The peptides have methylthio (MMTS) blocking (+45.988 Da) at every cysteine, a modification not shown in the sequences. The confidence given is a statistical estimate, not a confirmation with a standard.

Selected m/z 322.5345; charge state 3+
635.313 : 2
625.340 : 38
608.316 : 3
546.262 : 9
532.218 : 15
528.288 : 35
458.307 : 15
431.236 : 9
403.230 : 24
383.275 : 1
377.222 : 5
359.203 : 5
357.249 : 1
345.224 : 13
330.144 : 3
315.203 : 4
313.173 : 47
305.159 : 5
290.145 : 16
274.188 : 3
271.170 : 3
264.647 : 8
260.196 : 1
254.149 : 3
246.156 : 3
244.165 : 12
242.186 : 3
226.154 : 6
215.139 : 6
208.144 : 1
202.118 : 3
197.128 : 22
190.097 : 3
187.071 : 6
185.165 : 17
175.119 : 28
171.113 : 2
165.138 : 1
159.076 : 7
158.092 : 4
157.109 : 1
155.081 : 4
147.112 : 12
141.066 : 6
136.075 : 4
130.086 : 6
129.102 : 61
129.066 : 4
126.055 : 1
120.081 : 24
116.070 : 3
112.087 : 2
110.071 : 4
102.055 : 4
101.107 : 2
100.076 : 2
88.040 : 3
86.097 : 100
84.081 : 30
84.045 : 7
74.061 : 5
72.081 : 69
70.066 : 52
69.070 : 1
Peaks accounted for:
mz,ion
70.07,P immonium
72.08,V immonium
84.05,Q-NH3 immonium
84.08,K-NH3 immonium
86.10,L/I immonium
101.11,K immonium
112.09,R-NH3 immonium
155.08,int(PG)
157.11,y1-H2O
158.09,y1-NH3
175.12,y1
185.17,a2
226.15,int(KP)
242.19,int(IK)
246.16,y2
264.65,y5++
313.17,y6++
377.22,y7++
431.24,y4
528.29,y5
608.32,y6-NH3
625.34,y6
Candidate peptides:
1. VIKPPGQAR (confidence 0.99)
Elemental formula: C43H76N14O11 | Calculated monoisotopic mass: 964.5818 Da | Cleavages seen: 6 of 8 | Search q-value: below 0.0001

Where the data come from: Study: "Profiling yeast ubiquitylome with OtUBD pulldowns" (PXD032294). The analysed material came from Saccharomyces cerevisiae. Sample details: material: whole cell lysate, affinity pulldown eluate; medium: YPD; time: mid-exponential phase. The peptides come from proteins digested with trypsin. Acquisition instrument: Q Exactive.